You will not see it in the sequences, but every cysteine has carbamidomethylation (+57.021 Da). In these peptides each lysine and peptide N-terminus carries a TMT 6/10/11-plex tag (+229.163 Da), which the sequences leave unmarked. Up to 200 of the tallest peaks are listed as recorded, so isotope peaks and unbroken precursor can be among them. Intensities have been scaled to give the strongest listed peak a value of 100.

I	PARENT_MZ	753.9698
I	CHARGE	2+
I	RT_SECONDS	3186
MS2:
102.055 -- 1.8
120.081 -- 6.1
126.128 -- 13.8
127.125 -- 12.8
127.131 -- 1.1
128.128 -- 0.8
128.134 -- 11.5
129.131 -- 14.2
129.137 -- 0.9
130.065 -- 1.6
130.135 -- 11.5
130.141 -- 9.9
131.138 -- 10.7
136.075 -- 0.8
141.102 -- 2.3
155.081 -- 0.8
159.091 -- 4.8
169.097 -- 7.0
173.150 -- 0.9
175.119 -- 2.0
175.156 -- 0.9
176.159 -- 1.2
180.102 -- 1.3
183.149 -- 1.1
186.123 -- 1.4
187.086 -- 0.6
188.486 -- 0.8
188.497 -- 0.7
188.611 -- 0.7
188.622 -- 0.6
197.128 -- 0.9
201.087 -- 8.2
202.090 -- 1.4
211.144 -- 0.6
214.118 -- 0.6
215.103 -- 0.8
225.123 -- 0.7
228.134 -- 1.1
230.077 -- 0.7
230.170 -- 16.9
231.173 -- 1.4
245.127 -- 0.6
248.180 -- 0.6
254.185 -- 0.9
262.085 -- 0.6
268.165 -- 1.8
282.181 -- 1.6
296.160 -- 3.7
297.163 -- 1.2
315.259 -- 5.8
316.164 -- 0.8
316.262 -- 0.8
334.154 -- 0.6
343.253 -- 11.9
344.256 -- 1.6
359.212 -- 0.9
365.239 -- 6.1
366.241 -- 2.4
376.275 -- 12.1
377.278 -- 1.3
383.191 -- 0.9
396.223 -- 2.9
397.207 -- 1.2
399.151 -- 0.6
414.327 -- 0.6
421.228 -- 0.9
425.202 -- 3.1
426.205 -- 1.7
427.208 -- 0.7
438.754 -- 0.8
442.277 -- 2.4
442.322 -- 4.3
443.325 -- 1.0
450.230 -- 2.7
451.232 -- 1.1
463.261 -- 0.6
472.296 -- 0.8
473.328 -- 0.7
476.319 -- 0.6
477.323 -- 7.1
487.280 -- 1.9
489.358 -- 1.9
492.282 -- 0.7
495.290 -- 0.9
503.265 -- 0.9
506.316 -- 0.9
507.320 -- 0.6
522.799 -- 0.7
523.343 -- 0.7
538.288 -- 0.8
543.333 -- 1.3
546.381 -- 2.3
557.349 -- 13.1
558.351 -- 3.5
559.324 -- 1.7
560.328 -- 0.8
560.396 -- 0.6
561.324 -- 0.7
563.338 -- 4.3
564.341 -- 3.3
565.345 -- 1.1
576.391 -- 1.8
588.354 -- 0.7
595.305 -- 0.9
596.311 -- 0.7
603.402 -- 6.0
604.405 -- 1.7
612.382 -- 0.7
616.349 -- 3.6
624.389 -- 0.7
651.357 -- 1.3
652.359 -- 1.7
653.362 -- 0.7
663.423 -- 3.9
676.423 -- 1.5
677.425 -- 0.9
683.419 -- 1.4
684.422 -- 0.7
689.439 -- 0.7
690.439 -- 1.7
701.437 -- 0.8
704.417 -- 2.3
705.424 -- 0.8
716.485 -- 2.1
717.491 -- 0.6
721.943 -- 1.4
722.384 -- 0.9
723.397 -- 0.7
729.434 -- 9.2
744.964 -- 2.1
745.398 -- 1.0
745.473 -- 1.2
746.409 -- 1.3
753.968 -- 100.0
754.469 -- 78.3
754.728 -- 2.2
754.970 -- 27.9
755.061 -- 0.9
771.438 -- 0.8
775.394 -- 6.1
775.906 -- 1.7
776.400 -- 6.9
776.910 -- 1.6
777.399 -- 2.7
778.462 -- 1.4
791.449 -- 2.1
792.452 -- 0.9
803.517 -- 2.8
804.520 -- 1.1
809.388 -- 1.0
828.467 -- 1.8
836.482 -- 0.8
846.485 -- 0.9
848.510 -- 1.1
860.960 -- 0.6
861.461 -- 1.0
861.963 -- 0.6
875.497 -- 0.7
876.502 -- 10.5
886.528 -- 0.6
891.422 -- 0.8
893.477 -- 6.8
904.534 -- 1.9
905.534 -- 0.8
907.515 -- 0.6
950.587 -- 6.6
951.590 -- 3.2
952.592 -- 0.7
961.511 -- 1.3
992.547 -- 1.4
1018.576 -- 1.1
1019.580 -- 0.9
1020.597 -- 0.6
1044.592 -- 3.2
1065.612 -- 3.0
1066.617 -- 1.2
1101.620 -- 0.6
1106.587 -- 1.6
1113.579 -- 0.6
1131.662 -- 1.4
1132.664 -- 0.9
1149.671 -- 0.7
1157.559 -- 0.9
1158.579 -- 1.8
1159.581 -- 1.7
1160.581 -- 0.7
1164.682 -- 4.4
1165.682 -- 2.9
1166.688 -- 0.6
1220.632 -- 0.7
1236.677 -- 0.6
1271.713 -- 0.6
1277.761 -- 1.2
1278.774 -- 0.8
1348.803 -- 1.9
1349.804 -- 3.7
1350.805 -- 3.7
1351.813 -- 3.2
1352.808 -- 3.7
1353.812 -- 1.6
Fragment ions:
m/z 376.275: y1 +K
m/z 489.358: y2 +L
m/z 546.381: y3 +G
m/z 603.402: y4 +G
m/z 716.485: y5 +L
m/z 803.517: y6 +S
m/z 950.587: y7 +F
m/z 1065.612: y8 +D
m/z 1164.682: y9 +V
m/z 343.253: b1 +I
m/z 442.322: b2 +V
m/z 557.349: b3 +D
m/z 704.417: b4 +F
m/z 791.449: b5 +S
m/z 904.534: b6 +L
m/z 1018.576: b8 +GG
m/z 1131.662: b9 +L
m/z 886.528: b6-H2O
m/z 315.259: a1
m/z 414.327: a2
m/z 676.423: a4
m/z 744.964: precursor-H2O^2
m/z 753.968: precursor^2
m/z 228.134: int. LGG
m/z 120.081: imm F
m/z 230.170: cleaved tag
m/z 126.128: reporter ion
m/z 127.125: reporter ion
m/z 127.131: reporter ion
m/z 128.128: reporter ion
m/z 128.134: reporter ion
m/z 129.131: reporter ion
m/z 129.137: reporter ion
m/z 130.135: reporter ion
m/z 130.141: reporter ion
m/z 131.138: reporter ion
m/z 231.173: cleaved tag isotope
m/z 316.262: a1 isotope
m/z 344.256: b1 isotope
m/z 377.278: y1 isotope
m/z 443.325: b2 isotope
m/z 558.351: b3 isotope
m/z 604.405: y4 isotope
m/z 677.425: a4 isotope
m/z 705.424: b4 isotope
m/z 717.491: y5 isotope
m/z 754.469: precursor^2 isotope
m/z 754.970: precursor^2 2nd isotope
m/z 792.452: b5 isotope
m/z 804.520: y6 isotope
m/z 905.534: b6 isotope
m/z 951.590: y7 isotope
m/z 952.592: y7 2nd isotope
m/z 1019.580: b8 isotope
m/z 1066.617: y8 isotope
m/z 1132.664: b9 isotope
m/z 1165.682: y9 isotope
m/z 1166.688: y9 2nd isotope
Best hit: IVDFSLGGLK
Confidence in the match: very high, 99%
PTMs: only the fixed ones
Formula: C65[13C]8H121N13[15N]2O18
Calculated mass: 1505.9223 Da
Intensity explained: 64%
Measured neutral mass: 1505.925 Da
Order not shown by the fragments: none

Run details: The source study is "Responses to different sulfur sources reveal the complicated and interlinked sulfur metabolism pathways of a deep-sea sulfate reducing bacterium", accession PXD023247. Sample species: Oceanidesulfovibrio marinus. Sample details: run type: fraction series; strain: CS1; material: cells. Proteolysis was carried out with trypsin. Instrument = Q Exactive Plus; fragmentation = HCD.